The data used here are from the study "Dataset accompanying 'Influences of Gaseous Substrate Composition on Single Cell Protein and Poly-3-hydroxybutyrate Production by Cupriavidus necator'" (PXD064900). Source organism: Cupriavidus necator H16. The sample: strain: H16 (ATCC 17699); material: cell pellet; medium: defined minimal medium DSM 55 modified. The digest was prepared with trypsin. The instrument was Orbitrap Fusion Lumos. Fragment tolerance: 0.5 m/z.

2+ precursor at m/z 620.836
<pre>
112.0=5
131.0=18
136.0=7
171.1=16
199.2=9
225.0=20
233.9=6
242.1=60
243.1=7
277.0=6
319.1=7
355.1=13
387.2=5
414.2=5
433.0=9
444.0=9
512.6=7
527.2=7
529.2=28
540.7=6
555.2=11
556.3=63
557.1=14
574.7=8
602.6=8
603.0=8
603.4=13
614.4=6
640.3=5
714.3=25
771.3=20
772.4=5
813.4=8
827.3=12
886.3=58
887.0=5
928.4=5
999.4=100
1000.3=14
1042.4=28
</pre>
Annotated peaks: [(556.3, "y6"), (771.3, "y8 +SQ"), (886.3, "y9 +D"), (444.0, "y9(2+)"), (999.4, "y10 +I"), (242.1, "b2 +LQ"), (355.1, "b3 +I"), (555.2, "y11-18(2+)"), (225.0, "b2-17"), (529.2, "a5"), (557.1, "y6 M+1"), (772.4, "y8 M+1"), (1000.3, "y10 M+1")]
Rank 1: LQIDSQPGAGVR
Reliability: 90%
Mods: none
Chemical formula: C52H89N17O18
Calculated monoisotopic mass: 1239.6571 Da
Bond coverage: 4 of 11
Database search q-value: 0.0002
From protein: Sensor protein (narX, Q7WX77)
Species: Cupriavidus necator
Neutral mass: 1239.657 Da